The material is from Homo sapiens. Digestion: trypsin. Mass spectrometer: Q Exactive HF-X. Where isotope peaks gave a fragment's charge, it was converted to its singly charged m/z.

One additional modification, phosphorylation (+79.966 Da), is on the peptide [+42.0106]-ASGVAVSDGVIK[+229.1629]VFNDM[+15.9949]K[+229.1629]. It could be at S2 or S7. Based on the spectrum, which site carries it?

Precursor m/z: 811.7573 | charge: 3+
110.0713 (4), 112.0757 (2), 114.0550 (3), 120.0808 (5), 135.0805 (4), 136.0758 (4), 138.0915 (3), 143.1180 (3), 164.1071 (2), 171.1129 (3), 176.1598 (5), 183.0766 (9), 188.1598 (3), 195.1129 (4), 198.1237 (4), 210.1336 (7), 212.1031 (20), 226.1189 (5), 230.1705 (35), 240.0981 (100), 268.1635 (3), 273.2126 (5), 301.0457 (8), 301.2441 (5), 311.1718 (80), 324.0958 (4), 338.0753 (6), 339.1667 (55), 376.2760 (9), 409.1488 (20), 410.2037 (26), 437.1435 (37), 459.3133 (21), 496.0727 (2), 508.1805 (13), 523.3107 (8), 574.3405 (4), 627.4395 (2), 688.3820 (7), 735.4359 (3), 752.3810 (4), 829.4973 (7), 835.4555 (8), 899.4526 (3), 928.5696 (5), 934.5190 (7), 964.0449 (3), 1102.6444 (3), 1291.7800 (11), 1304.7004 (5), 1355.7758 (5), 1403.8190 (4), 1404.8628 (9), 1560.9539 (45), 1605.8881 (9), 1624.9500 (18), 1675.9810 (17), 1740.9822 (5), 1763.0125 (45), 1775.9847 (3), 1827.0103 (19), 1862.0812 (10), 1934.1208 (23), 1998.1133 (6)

There is a fit between b4 at 437.1435, b5 at 508.1805 and y12 at 1827.0103 and S2, and none between b4 at 437.1435, b5 at 508.1805 and y12 at 1827.0103 and S7. The modification is assigned to S2: [+42.0106]-AS[+79.9663]GVAVSDGVIK[+229.1629]VFNDM[+15.9949]K[+229.1629].

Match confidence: 99%
Interpreted peaks:
* 376.2760 = y1 +K[+229.1629]
* 523.3107 = y2 +M[+15.9949]
* 752.3810 = y4 +ND
* 899.4526 = y5 +F
* 1355.7758 = y7 +K[+229.1629]V
* 1624.9500 = y10 +GVI
* 1827.0103 = y12 +SD
* 114.0550 = b1 +[+42.0106]-A
* 338.0753 = b3 +S[+79.9663]G
* 437.1435 = b4 +V
* 508.1805 = b5 +A
* 459.3133 = y2-CH4SO
* 574.3405 = y3-CH4SO
* 688.3820 = y4-CH4SO
* 835.4555 = y5-CH4SO
* 934.5190 = y6-CH4SO
* 1291.7800 = y7-CH4SO
* 1404.8628 = y8-CH4SO
* 1560.9539 = y10-CH4SO
* 1675.9810 = y11-CH4SO
* 1763.0125 = y12-CH4SO
* 1862.0812 = y13-CH4SO
* 183.0766 = b2-H3PO4
* 240.0981 = b3-H3PO4
* 339.1667 = b4-H3PO4
* 410.2037 = b5-H3PO4
* 409.1488 = a4
* 324.0958 = int(S[+79.9663]GV)
* 627.4395 = int(GVIK[+229.1629])
* 120.0808 = immonium F
* 230.1705 = intact tag